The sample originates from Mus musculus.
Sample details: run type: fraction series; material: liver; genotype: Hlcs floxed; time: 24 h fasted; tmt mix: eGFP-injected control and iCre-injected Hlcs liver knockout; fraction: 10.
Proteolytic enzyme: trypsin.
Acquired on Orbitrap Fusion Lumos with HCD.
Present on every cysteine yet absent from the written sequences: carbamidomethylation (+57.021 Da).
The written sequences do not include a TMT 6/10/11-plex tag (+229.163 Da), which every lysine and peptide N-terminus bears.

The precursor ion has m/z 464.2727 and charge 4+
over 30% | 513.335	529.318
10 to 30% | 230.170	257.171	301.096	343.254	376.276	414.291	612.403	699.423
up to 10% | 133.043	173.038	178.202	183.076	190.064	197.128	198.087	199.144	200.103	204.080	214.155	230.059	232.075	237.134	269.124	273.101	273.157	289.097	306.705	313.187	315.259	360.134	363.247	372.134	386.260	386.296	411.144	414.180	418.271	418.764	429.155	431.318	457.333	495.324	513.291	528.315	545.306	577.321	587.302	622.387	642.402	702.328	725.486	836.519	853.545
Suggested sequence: LADIGACAQIVHK, probability 0.99
Molecular formula: C76[13C]8H142N20[15N]2O22S
Calculated mass: 1853.0599 Da
Error: +1.0 ppm
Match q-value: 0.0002
Protein match: Cystathionine gamma-lyase (Cth, Q8VCN5)
Measured neutral mass: 1853.062 Da
Stretches of unproven order: A6-A8
Peak identities: 376.276 -> y1 | 513.335 -> y2 | 257.171 -> y2(2+) | 612.403 -> y3 | 306.705 -> y3(2+) | 725.486 -> y4 | 363.247 -> y4(2+) | 853.545 -> y5 | 343.254 -> b1 | 414.291 -> b2 | 529.318 -> b3 | 642.402 -> b4 | 699.423 -> b5 | 495.324 -> y2-18 | 836.519 -> y5-17 | 418.764 -> y5-17(2+) | 315.259 -> a1 | 386.296 -> a2 | 200.103 -> internal AQ | 204.080 -> internal AC-28 | 232.075 -> internal AC | 237.134 -> internal VH | 289.097 -> internal GAC | 313.187 -> internal AQI | 360.134 -> internal CAQ | 133.043 -> immonium C(cam) | 230.170 -> whole tag